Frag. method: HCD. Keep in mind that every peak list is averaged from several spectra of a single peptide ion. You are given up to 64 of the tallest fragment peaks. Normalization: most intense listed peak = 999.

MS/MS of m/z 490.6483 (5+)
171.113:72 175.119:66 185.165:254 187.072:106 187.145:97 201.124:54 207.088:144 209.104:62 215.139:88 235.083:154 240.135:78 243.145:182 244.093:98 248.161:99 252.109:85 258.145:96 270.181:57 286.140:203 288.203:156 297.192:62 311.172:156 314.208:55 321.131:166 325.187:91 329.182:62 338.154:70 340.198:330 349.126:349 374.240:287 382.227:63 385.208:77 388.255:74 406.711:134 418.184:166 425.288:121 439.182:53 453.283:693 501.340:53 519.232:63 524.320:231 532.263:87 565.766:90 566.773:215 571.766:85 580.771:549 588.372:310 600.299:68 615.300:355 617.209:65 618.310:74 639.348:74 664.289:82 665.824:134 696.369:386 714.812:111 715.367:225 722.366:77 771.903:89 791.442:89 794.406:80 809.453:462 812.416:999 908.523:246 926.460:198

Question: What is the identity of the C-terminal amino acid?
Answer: K = lysine.

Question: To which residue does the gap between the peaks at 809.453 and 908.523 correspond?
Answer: The spacing comes out at 99.070. That corresponds to valine (V), residue mass 99.068.

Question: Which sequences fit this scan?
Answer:
1. KGGPLADGIVITPS(+79.97)HNPPEDGGIK	secure

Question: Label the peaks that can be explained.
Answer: [(812.416, "y8"), (453.283, "b5"), (809.453, "b9"), (696.369, "b8"), (615.300, "y12-H3PO4^2"), (340.198, "b4"), (374.240, "y4"), (908.523, "b10"), (524.320, "b6"), (715.367, "y7"), (566.773, "y11-H3PO4^2"), (286.140, "internal DGI"), (926.460, "y9"), (243.145, "b3"), (311.172, "b7-H2O^2"), (406.711, "y8^2"), (665.824, "y13-H3PO4^2"), (425.288, "a5"), (714.812, "y13^2"), (187.072, "internal AD"), (244.093, "internal ADG"), (187.145, "internal IT-CO"), (325.187, "internal GGPL"), (791.442, "b9-H2O"), (771.903, "y15-H3PO4^2"), (215.139, "internal IT"), (532.263, "y10^2"), (252.109, "internal HN"), (664.289, "y12^2"), (794.406, "y8-H2O"), (385.208, "internal DGIV"), (722.366, "y14-H3PO4^2"), (618.310, "y6"), (639.348, "b7"), (171.113, "internal GI"), (600.299, "y6-H2O"), (270.181, "internal GIV"), (314.208, "internal VIT"), (439.182, "internal PPED")]

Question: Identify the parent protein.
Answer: Phosphoglucomutase (pgm, P36938), residues 133 to 156.

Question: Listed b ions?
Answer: b3, b4, b5, b6, b7, b8, b9 and b10.

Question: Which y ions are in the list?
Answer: y4, y6, y7, y8, y9, y10, y12 and y13.